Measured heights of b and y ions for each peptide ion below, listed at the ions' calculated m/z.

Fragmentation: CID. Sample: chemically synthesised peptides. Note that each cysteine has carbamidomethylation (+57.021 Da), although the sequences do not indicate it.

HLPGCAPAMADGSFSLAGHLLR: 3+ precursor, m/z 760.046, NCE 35
1014.493[1000] <y20(2+)>;
251.150[66] <b2>;
595.367[34] <y5>;
1052.509[27] <b21(2+)>;
1006.460[27] <b10>;
666.405[26] <y6>;
579.325[25] <y11(2+)>;
733.345[23] <b7>;
866.521[20] <y8>;
737.877[17] <y14(2+)>;
842.385[14] <b17(2+)>;
821.922[14] <y16(2+)>;
550.814[14] <y10(2+)>;
633.274[14] <b13(2+)>;
636.292[13] <b6>;
538.346[13] <y4>;
1157.643[12] <y11>;
672.357[12] <y13(2+)>;
857.441[12] <y17(2+)>;
779.489[12] <y7>;
804.382[10] <b8>;
935.423[10] <b9>;
1121.487[10] <b11>;
1013.589[10] <y9>;
1071.035[9] <y21(2+)>;
706.808[9] <b14(2+)>;
589.758[9] <b12(2+)>;
937.456[9] <y18(2+)>;
965.967[8] <y19(2+)>;
939.425[8] <b19(2+)>;
401.287[8] <y3>;
507.298[7] <y9(2+)>;
565.255[6] <b5>;
1178.508[5] <b12>;
333.706[5] <y6(2+)>;
390.248[4] <y7(2+)>;
405.224[4] <b4>;
1272.670[4] <y12>;
288.203[4] <y2>;
561.247[4] <b11(2+)>;
1343.707[3] <y13>;
1100.621[3] <y10>;
468.215[3] <b9(2+)>;
298.187[3] <y5(2+)>;
348.203[2] <b3>;
1642.837[2] <y16>;
1474.747[2] <y14>;
1412.609[2] <b14>;
773.396[1] <y15(2+)>;
1265.540[1] <b13>;
367.176[1] <b7(2+)>;
1740.783[1] <b18>

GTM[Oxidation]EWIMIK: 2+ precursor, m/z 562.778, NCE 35
483.743[1000] <y7(2+)>;
391.237[416] <y3>;
534.267[416] <y8(2+)>;
819.443[290] <y6>;
978.442[286] <b8>;
504.321[209] <y4>;
690.401[202] <y5>;
734.318[198] <b6>;
865.358[132] <b7>;
260.197[131] <y2>;
966.479[127] <y7>;
621.234[116] <b5>;
435.154[87] <b4>;
306.112[24] <b3>;
410.225[14] <y6(2+)>;
345.704[7] <y5(2+)>;
159.076[2] <b2>;
1067.526[1] <y8>

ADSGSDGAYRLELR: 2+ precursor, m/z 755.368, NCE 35
662.336[1000] <y12(2+)>;
489.280[563] <y8(2+)>;
1222.533[171] <b12>;
288.203[144] <y2>;
1335.618[28] <b13>;
530.330[21] <y4>;
977.553[17] <y8>;
980.407[9] <b10>;
546.793[9] <y9(2+)>;
618.820[9] <y11(2+)>;
719.850[7] <y13(2+)>;
417.246[6] <y3>;
1093.491[6] <b11>;
533.184[6] <b6>;
686.431[4] <y5>;
590.205[4] <b7>;
590.309[4] <y10(2+)>;
490.707[3] <b10(2+)>;
274.103[3] <b3>;
824.306[3] <b9>;
849.494[2] <y6>;
920.531[2] <y7>;
418.157[1] <b5>;
331.125[1] <b4>;
611.770[1] <b12(2+)>;
1092.580[1] <y9>;
547.249[1] <b11(2+)>;
668.312[1] <b13(2+)>;
1179.612[1] <y10>;
1323.665[1] <y12>

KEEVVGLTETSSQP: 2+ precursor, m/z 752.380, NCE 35
694.849[1000] <b13(2+)>;
585.324[322] <b5>;
1388.690[221] <b13>;
856.477[146] <b8>;
919.437[146] <y9>;
486.256[124] <b4>;
1018.505[118] <y10>;
985.520[108] <b9>;
755.430[85] <b7>;
1260.632[81] <b12>;
1086.568[77] <b10>;
1173.600[67] <b11>;
630.820[63] <b12(2+)>;
648.284[62] <y6>;
642.346[47] <b6>;
519.241[44] <y5>;
587.304[26] <b11(2+)>;
387.187[25] <b3>;
1117.573[23] <y11>;
258.145[21] <b2>;
862.415[16] <y8>;
418.193[13] <y4>;
244.129[12] <y2>;
331.161[11] <y3>;
543.787[10] <b10(2+)>;
1246.616[5] <y12>;
493.264[4] <b9(2+)>;
1375.659[2] <y13>;
378.219[1] <b7(2+)>

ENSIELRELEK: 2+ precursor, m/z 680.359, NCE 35
1213.606[1000] <b10>;
615.838[925] <y10(2+)>;
916.510[906] <y7>;
1084.563[765] <b9>;
558.817[737] <y9(2+)>;
787.467[735] <y6>;
971.479[378] <b8>;
1116.626[278] <y9>;
1029.594[220] <y8>;
674.383[214] <y5>;
389.239[210] <y3>;
607.307[177] <b10(2+)>;
518.282[171] <y4>;
842.437[167] <b7>;
276.155[139] <y2>;
515.301[107] <y8(2+)>;
331.125[88] <b3>;
244.093[74] <b2>;
573.251[56] <b5>;
444.209[50] <b4>;
1230.669[46] <y10>;
394.237[18] <y6(2+)>;
421.722[11] <b7(2+)>

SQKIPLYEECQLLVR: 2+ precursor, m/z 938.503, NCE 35
1419.730[1000] <y11>;
457.277[285] <b4>;
830.477[84] <b7>;
830.958[84] <y13(2+)>;
1532.814[71] <y12>;
1046.530[64] <y8>;
1209.593[58] <y9>;
344.193[43] <b3>;
917.487[37] <y7>;
766.911[25] <y12(2+)>;
1701.888[22] <b14>;
788.445[21] <y6>;
710.369[20] <y11(2+)>;
1322.677[14] <y10>;
667.414[14] <b6>;
959.520[12] <b8>;
1088.562[11] <b9>;
387.271[10] <y3>;
1489.736[8] <b12>;
628.414[7] <y5>;
1602.820[6] <b13>;
554.330[5] <b5>;
500.355[5] <y4>;
1660.909[5] <y13>;
1376.651[4] <b11>;
1248.593[4] <b10>;
801.913[3] <b13(2+)>;
459.247[3] <y7(2+)>;
274.187[3] <y2>;
851.448[3] <b14(2+)>;
688.829[2] <b11(2+)>;
745.371[2] <b12(2+)>;
624.800[1] <b10(2+)>;
480.263[1] <b8(2+)>;
605.300[1] <y9(2+)>

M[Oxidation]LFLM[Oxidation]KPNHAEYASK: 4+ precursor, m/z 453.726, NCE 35
517.926[1000] <y13(3+)>;
468.903[461] <y12(3+)>;
555.620[210] <y14(3+)>;
555.930[210] <b14(3+)>;
431.208[184] <y11(3+)>;
508.743[140] <y9(2+)>;
572.786[88] <b9(2+)>;
572.791[88] <y10(2+)>;
382.193[75] <b9(3+)>;
382.196[75] <y10(3+)>;
597.288[61] <y5>;
468.245[53] <y4>;
646.309[51] <y11(2+)>;
261.127[47] <b2>;
668.315[39] <b5>;
668.325[39] <y6>;
702.851[39] <y12(2+)>;
299.148[30] <y5(2+)>;
334.666[30] <y6(2+)>;
408.195[29] <b3>;
405.872[27] <b10(3+)>;
521.279[27] <b4>;
234.145[25] <y2>;
789.876[22] <b13(2+)>;
339.498[16] <y9(3+)>;
504.256[15] <b8(2+)>;
403.196[15] <y7(2+)>;
447.235[13] <b7(2+)>;
305.182[12] <y3>;
754.357[9] <b12(2+)>;
526.920[8] <b13(3+)>;
503.241[8] <b12(3+)>;
672.826[7] <b11(2+)>;
398.708[7] <b6(2+)>;
460.217[6] <y8(2+)>;
776.385[6] <y13(2+)>;
147.113[6] <y1>;
608.304[5] <b10(2+)>;
805.384[3] <y7>;
153.095[1] <y3(2+)>;
269.133[1] <y7(3+)>;
307.147[1] <y8(3+)>;
796.410[1] <b6>;
1016.480[1] <y9>;
919.427[1] <y8>;
1144.564[1] <b9>;
1144.575[1] <y10>;
1007.505[1] <b8>

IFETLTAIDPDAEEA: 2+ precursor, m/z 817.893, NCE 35
746.284[1000] <y7>;
889.503[670] <b8>;
631.257[129] <y6>;
1004.530[108] <b9>;
930.405[102] <y9>;
1031.453[63] <y10>;
776.419[62] <b7>;
705.382[57] <b6>;
859.368[46] <y8>;
604.334[33] <b5>;
1416.689[25] <b13>;
1245.584[8] <y12>;
1287.647[8] <b12>;
491.250[7] <b4>;
1144.537[7] <y11>;
390.202[4] <b3>;
419.177[4] <y4>;
1101.583[4] <b10>;
348.140[3] <y3>;
1216.610[3] <b11>;
534.204[2] <y5>;
261.160[2] <b2>;
1521.696[2] <y14>;
1374.627[1] <y13>;
1545.732[1] <b14>

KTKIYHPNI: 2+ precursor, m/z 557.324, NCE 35
771.451[1000] <b6>;
343.198[733] <y3>;
491.777[578] <b8(2+)>;
985.547[341] <y8>;
493.277[281] <y8(2+)>;
643.320[197] <y5>;
884.499[194] <y7>;
756.404[151] <y6>;
480.257[118] <y4>;
230.150[106] <b2>;
634.392[100] <b5>;
442.753[69] <y7(2+)>;
246.145[59] <y2>;
471.329[57] <b4>;
358.245[41] <b3>;
868.504[40] <b7>;
434.756[39] <b7(2+)>;
386.229[21] <b6(2+)>;
378.706[6] <y6(2+)>;
982.547[5] <b8>;
236.168[4] <b4(2+)>;
322.164[2] <y5(2+)>

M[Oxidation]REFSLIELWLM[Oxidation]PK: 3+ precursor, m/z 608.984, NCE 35
717.876[1000] <b11(2+)>;
391.201[831] <y3>;
690.364[637] <y5>;
661.334[623] <b10(2+)>;
791.394[571] <b12(2+)>;
504.285[476] <y4>;
511.752[475] <b8(2+)>;
568.294[391] <b9(2+)>;
803.448[140] <y6>;
244.166[140] <y2>;
1022.498[140] <b8>;
580.255[138] <b4>;
447.231[124] <b7(2+)>;
780.371[122] <b6>;
932.491[106] <y7>;
523.291[99] <y8(2+)>;
402.228[86] <y6(2+)>;
893.455[79] <b7>;
1135.582[67] <b9>;
433.186[49] <b3>;
466.749[42] <y7(2+)>;
579.833[40] <y9(2+)>;
345.686[30] <y5(2+)>;
839.455[28] <y13(2+)>;
304.144[21] <b2>;
217.097[18] <b3(2+)>;
667.287[13] <b5>;
1045.575[12] <y8>;
696.883[10] <y11(2+)>;
1321.661[9] <b10>;
623.349[8] <y10(2+)>;
761.405[6] <y12(2+)>;
334.147[6] <b5(2+)>;
252.646[5] <y4(2+)>;
290.631[3] <b4(2+)>;
196.104[1] <y3(2+)>